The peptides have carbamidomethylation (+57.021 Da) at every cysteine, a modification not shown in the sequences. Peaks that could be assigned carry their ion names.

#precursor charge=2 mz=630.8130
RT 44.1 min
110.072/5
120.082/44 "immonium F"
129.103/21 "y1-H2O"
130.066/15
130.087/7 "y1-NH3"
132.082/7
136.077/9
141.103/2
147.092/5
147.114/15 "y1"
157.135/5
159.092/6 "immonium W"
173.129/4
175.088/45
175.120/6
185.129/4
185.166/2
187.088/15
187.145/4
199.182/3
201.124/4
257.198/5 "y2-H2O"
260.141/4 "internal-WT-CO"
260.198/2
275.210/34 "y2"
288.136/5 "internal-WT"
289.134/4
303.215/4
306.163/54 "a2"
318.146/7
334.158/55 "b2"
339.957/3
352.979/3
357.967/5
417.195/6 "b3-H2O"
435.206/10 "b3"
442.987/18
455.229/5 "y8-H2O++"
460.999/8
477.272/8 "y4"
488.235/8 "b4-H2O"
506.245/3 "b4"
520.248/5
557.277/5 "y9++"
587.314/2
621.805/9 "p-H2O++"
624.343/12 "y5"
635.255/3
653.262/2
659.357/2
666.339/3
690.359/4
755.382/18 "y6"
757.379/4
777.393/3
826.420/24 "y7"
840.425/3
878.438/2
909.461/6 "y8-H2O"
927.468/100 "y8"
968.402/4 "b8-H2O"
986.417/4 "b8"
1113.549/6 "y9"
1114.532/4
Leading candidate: FWTAMFSDKK, probability 0.99
Molecular formula: C60H85N13O15S
Calculated monoisotopic mass: 1259.6009 Da
Share of listed intensity explained: 68%
Residues the ladder does not order: S7-D8

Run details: Sample origin: Homo sapiens. The proteins were cleaved with trypsin. MS/MS fragmentation: HCD.